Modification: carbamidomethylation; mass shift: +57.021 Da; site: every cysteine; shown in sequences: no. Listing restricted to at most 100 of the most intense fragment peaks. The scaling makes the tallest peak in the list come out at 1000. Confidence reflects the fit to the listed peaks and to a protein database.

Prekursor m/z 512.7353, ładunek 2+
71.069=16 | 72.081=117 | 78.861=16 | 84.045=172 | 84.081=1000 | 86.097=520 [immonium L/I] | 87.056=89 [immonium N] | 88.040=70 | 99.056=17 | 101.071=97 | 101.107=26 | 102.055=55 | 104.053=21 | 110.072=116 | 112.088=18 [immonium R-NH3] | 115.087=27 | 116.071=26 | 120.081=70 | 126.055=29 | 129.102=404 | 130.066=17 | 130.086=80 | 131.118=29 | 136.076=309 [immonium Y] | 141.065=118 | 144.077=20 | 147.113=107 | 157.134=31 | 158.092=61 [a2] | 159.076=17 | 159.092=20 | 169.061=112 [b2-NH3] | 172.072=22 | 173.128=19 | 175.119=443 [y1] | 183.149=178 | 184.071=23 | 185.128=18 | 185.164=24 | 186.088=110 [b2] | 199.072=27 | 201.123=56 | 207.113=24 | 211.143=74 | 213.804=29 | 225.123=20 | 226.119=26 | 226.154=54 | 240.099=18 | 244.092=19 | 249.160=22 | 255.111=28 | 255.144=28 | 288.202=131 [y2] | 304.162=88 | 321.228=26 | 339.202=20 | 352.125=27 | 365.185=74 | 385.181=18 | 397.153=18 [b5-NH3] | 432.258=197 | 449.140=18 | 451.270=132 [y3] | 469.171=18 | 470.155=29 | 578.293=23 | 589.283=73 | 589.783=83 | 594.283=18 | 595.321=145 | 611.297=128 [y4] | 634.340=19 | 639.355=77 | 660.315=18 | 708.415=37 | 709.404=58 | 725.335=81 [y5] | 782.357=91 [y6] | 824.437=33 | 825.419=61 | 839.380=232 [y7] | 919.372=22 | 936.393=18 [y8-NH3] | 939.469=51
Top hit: ANGGNCYLR (prob. 99%)
Mass error: +0.4 ppm
Intensity explained: 35%
Observed mass: 1023.456 Da
Order not fixed by the main ion series: A1-N2

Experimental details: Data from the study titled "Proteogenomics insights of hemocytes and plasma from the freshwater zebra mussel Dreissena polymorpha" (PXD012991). Organism(s): Dreissena polymorpha. The proteins were cleaved with trypsin. Spectra from Q Exactive.